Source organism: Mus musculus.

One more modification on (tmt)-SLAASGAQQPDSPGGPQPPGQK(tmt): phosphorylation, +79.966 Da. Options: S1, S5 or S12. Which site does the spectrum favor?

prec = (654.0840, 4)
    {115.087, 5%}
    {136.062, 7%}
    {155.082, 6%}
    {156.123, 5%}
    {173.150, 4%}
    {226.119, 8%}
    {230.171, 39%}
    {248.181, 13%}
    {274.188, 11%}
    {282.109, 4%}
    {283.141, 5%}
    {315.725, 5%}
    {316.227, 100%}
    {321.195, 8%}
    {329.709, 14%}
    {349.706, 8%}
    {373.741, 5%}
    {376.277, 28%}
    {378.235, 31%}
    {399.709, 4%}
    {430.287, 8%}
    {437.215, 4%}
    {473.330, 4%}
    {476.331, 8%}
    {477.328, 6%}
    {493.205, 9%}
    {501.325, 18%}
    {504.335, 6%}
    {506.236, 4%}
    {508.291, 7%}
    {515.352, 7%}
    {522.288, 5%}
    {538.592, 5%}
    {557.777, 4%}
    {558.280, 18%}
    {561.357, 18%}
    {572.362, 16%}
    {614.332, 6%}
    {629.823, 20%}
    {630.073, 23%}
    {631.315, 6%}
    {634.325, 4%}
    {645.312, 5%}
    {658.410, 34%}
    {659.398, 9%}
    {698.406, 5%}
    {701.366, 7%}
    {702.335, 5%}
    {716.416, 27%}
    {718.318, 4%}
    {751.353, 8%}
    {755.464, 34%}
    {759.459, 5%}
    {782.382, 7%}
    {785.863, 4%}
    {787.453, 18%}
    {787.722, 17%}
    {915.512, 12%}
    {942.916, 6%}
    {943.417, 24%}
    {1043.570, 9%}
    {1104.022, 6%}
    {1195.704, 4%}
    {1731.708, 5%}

The modification is on S12: (tmt)-SLAASGAQQPDS(ph)PGGPQPPGQK(tmt). It is S12, and not S5, that fits b6 at 716.416, b7 at 787.453 and b8 at 915.512. Fits S12, not S1: b3 at 501.325, b6 at 716.416 and b7 at 787.453.

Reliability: 99%
Peak annotations: cleaved tag (230.171), y4 (658.410), y5 (755.464), y5(2+) (378.235), y1 (376.277), b6 (716.416), b7 (787.453), y3 (561.357), b3 (501.325), b4 (572.362), y4(2+) (329.709), b8 (915.512), b9 (1043.570), b5 (659.398), b2 (430.287), y4-NH3(2+) (321.195), y2 (504.335), internal GPQ (283.141), a7 (759.459), b6-H2O (698.406), internal PGGPQ (437.215), a3 (473.330)